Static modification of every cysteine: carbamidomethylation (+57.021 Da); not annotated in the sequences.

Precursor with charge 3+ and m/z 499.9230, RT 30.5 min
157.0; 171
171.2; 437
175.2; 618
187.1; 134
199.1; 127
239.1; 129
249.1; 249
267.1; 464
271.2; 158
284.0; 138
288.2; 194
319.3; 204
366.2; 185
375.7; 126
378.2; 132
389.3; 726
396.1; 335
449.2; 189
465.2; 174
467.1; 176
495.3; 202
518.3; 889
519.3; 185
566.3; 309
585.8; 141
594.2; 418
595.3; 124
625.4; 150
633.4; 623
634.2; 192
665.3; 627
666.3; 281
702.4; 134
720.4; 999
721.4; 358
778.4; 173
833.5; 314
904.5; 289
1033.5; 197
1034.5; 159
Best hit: VVEHEALSDETLR (confidence 0.99)
Mods: none; Chemical formula: C63H104N18O24; Mass error: +0.1 ppm; Bond coverage: 12 of 12; Source protein: Leucine--tRNA ligase (leuS, A0R7H5); Species: Mycolicibacterium smegmatis; Measured neutral mass: 1496.747 Da
Interpreted peaks: y1-H2O (157.0); a2 (171.2); y1 (175.2); b2 (199.1); y2-NH3 (271.2); y2 (288.2); y3 (389.3); b4 (465.2); y12³⁺ (467.1); y4 (518.3); y4 M+1 (519.3); a5 (566.3); y10²⁺ (585.8); b5 (594.2); b5 M+1 (595.3); y5 (633.4); y5 M+1 (634.2); b6 (665.3); b6 M+1 (666.3); y6-H2O (702.4); y6 (720.4); y6 M+1 (721.4); b7 (778.4); y7 (833.5); y8 (904.5); y9 (1033.5); y9 M+1 (1034.5)

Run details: Origin (species): Mycolicibacterium smegmatis. Sample details: material: whole cells; medium: Middlebrook 7H9; time: mid-exponential phase (OD600 0.8); genotype: nagA deletion mutant. Enzyme used for proteolysis: trypsin. Recorded on Orbitrap Fusion. Fragment tolerance: 0.5 m/z.